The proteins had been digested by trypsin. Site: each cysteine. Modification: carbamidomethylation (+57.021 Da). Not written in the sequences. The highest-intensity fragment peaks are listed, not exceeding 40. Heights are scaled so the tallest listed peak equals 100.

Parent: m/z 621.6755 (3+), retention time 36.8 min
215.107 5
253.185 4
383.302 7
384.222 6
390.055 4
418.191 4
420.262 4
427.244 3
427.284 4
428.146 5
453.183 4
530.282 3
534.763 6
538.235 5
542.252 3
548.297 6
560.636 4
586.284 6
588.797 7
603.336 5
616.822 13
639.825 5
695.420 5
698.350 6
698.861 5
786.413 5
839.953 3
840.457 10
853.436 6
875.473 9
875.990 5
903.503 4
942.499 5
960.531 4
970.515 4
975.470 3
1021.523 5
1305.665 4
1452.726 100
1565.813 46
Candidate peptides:
#1 IAIIGYGSQGHAHALNLK - 0.99
Formula: C84H135N25O23 | Calculated monoisotopic mass: 1862.0163 Da | Precursor mass error: -6.2 ppm | Intensity explained: 57% | Bonds covered: 9 of 17
Identified fragments: 695.420 (y6), 616.822 (y12^2+), 698.350 (y13^2+), 1452.726 (y14), 1565.813 (y15), 839.953 (y16^2+), 875.473 (y17^2+), 903.503 (b9), 1305.665 (b13), 942.499 (b10-H2O)